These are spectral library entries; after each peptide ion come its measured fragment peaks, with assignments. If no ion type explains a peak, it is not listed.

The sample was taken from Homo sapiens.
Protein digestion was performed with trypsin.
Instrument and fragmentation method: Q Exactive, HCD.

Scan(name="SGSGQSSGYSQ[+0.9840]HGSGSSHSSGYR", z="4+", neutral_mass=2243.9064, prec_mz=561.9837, mz_values=np.array([136.076, 145.061, 175.119, 186.087, 214.082, 216.098, 232.093, 271.104, 273.119, 353.666, 406.845, 482.235, 541.235, 552.235, 569.268, 581.241, 609.764, 610.258, 674.286, 717.805, 827.848, 862.352, 871.359, 914.880, 915.375, 1081.459]), intensity_values=np.array([0.367, 0.817, 0.293, 0.435, 0.152, 0.099, 0.302, 0.096, 0.135, 0.248, 0.124, 0.238, 0.393, 0.108, 0.588, 0.522, 0.451, 1.000, 0.243, 0.276, 0.324, 0.096, 0.264, 0.348, 0.474, 0.101]), ion=["Y immonium", "b2", "y1", "int(GQ)", "b3-H2O", "int(QS)", "b3", "b4-H2O", "int(SGQ)", "y6^2", "y12^3", "y4", "y11^2", "y16^3", "y5", "y17^3", "y12^2", "y18^3", "y13^2", "y14^2", "y16^2", "y17-H2O^2", "y17^2", "y18^2", "y18^2+i", "y11"])
Match confidence: fairly confident, 95%

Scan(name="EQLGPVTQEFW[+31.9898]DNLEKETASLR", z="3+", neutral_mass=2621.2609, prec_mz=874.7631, mz_values=np.array([127.087, 155.082, 169.134, 175.119, 197.128, 230.114, 240.098, 241.082, 254.150, 258.108, 298.176, 353.182, 355.198, 359.156, 371.192, 375.235, 410.203, 428.214, 446.272, 547.320, 580.818, 676.363, 747.365, 751.365, 751.700, 804.457, 820.899, 876.413, 885.420, 933.501, 940.444, 940.939, 949.449, 990.968, 991.468, 999.974, 1046.581, 1049.508, 1089.524, 1098.033, 1117.536, 1118.037, 1126.545, 1160.627, 1183.087, 1275.655, 1476.695, 1493.726, 1640.789, 1769.833]), intensity_values=np.array([0.059, 0.162, 0.379, 0.124, 0.115, 0.130, 0.625, 0.119, 0.102, 0.672, 0.076, 0.300, 0.066, 0.065, 0.079, 0.076, 0.220, 0.047, 0.086, 0.175, 0.076, 0.177, 0.049, 0.064, 0.096, 0.173, 0.217, 0.076, 0.285, 0.135, 0.090, 0.234, 0.222, 0.059, 0.093, 1.000, 0.047, 0.105, 0.080, 0.537, 0.048, 0.112, 0.634, 0.153, 0.308, 0.092, 0.051, 0.069, 0.107, 0.097]), ion=["int(GP-CO)", "int(GP)", "int(PV-CO)", "y1", "int(PV)", "a2", "b2-H2O", "b2-NH3", "int(GPV)", "b2", "int(PVT)", "b3-H2O", "int(GPVT)", "int(TQE)", "b3", "y3", "b4-H2O", "b4", "y4", "y5", "y10^2", "y6", "y12^2", "y19^3", "y19^3+i", "y7", "y13^2", "y14-H2O^2", "y14^2", "y8", "y15-H2O^2", "y15-NH3^2", "y15^2", "y16-H2O^2", "y16-NH3^2", "y16^2", "y9", "y17^2", "y18-NH3^2", "y18^2", "y19-H2O^2", "y19-NH3^2", "y19^2", "y10", "y20^2", "y11", "y12-NH3", "y12", "y13", "y14"])
Match confidence: fairly confident, 90%

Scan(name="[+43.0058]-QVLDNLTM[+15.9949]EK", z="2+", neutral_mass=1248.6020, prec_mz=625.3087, mz_values=np.array([129.102, 130.086, 144.077, 147.113, 172.071, 254.113, 271.140, 276.155, 343.161, 359.192, 367.197, 423.190, 460.240, 524.238, 637.321, 687.366, 751.364, 802.393, 849.366, 866.391, 915.477, 979.474, 1014.544, 1078.544]), intensity_values=np.array([0.078, 0.043, 0.234, 0.063, 1.000, 0.156, 0.420, 0.052, 0.053, 0.040, 0.054, 0.111, 0.066, 0.214, 0.060, 0.075, 0.132, 0.211, 0.059, 0.295, 0.193, 0.218, 0.138, 0.146]), ion=["y1-H2O", "y1-NH3", "a1", "y1", "b1", "b2-NH3", "b2", "y2", "int(LDN)", "y3-CH4SO", "b3-NH3", "y3", "y4-CH4SO", "y4", "y5", "y6-CH4SO", "y6", "y7-CH4SO", "y7-NH3", "y7", "y8-CH4SO", "y8", "y9-CH4SO", "y9"])
Match confidence: fairly confident, 85%

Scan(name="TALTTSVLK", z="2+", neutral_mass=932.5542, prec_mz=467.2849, mz_values=np.array([129.102, 130.086, 145.097, 147.113, 155.081, 173.092, 215.139, 242.186, 260.197, 270.145, 286.176, 288.155, 359.265, 372.236, 389.202, 407.755, 446.298, 547.345, 648.392, 743.465, 761.476, 832.513]), intensity_values=np.array([0.323, 0.115, 1.000, 0.222, 0.031, 0.672, 0.069, 0.052, 0.248, 0.038, 0.056, 0.029, 0.060, 0.032, 0.040, 0.052, 0.072, 0.208, 0.541, 0.067, 0.638, 0.106]), ion=["y1-H2O", "y1-NH3", "a2", "y1", "b2-H2O", "b2", "y4-NH3^2", "y2-H2O", "y2", "int(TSV-H2O)", "b3", "int(TSV)", "y3", "y7-H2O^2", "int(TTSV)", "y8-H2O^2", "y4", "y5", "y6", "y7-H2O", "y7", "y8"])
Match confidence: confident, 99%